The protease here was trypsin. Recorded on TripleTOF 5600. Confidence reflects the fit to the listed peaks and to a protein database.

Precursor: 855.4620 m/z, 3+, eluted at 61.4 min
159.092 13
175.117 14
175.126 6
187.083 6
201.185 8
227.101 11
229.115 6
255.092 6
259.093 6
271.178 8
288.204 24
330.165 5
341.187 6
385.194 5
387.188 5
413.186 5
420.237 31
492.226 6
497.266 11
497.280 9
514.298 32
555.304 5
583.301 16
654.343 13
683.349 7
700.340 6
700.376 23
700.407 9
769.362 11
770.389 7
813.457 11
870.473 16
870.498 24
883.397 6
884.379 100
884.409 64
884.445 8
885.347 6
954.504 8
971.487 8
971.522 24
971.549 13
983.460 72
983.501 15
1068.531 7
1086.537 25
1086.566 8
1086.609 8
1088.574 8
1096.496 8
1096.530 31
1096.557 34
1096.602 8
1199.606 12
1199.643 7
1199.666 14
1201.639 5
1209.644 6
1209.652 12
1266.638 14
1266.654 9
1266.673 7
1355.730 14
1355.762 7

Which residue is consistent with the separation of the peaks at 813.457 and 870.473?
Gap of 57.016 observed, consistent with residue mass 57.021 for glycine (G).

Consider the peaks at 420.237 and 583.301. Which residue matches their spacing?
The peaks are 163.064 apart, matching tyrosine (Y) with residue mass 163.063.

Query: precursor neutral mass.
2563.364 Da [(m/z − 1.00728) × 3].

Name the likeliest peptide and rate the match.
[iTRAQ8plex]-DYADDVIIGVLDTGIWPELR
Posterior probability: 99%
Lower-ranked matches: none in contention

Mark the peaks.
159.092 imm W
175.117 y1
227.101 int. PE
271.178 y2-NH3
288.204 y2
330.165 int. LDT
387.188 int. LDTG
420.237 b1
497.266 y4-NH3
514.298 y4
555.304 a2
583.301 b2
654.343 b3
683.349 y5-NH3
700.376 y5
769.362 b4
813.457 y6
870.473 y7
884.379 b5
954.504 y8-NH3
971.522 y8
983.460 b6
1068.531 y9-H2O
1086.566 y9
1096.557 b7
1199.643 y10
1209.644 b8
1266.654 b9
1355.730 y12

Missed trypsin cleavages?
No missed cleavages.